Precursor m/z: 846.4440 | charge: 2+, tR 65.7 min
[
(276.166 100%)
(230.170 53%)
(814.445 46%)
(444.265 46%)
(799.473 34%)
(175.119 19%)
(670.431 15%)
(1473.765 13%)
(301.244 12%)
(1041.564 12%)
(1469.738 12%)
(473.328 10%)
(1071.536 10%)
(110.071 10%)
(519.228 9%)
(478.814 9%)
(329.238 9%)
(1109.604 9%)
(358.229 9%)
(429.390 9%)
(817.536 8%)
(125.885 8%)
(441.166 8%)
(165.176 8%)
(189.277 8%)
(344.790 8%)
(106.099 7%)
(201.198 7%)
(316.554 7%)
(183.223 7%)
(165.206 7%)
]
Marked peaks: {"y1": 175.119, "cleaved tag": 230.170, "y2": 276.166, "a1": 301.244, "b1": 329.238, "b2": 444.265, "b4": 670.431, "b5": 799.473, "precursor-CH4SO^2": 814.445, "y9-CH4SO": 1071.536}
Possible peptides:
1. (tmt)-VDILENQLM(ox)DTR (firm, 99%)
Chemical formula: C68[13C]4H123N18[15N]O25S
Calculated monoisotopic mass: 1690.8763 Da
Explained intensity: 65%
Backbone bonds with an ion: 6 of 11
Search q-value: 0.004
From protein: Glutathione S-transferase (GSTM2, G1TNI4)
Residues: 97-108
Order not shown by the fragments: N6-D10

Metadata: The specimen is from Oryctolagus cuniculus. LV myocardium lysed in SDC/urea, TCEP/MMTS, acetone precipitation, Lys-C/trypsin digestion, TMT 10-plex labelling and pooling, high-pH reversed-phase fractionation, microflow (HALO C18, 1 mm) or nanoflow LC on Q Exactive Plus, positive mode MS2. Experimental condition: strain: New Zealand White; material: left ventricular myocardium; tmt channels: daunorubicin-treated and saline control, 3 animals each. Proteins were cut into peptides with trypsin. Fragmentation mode: HCD.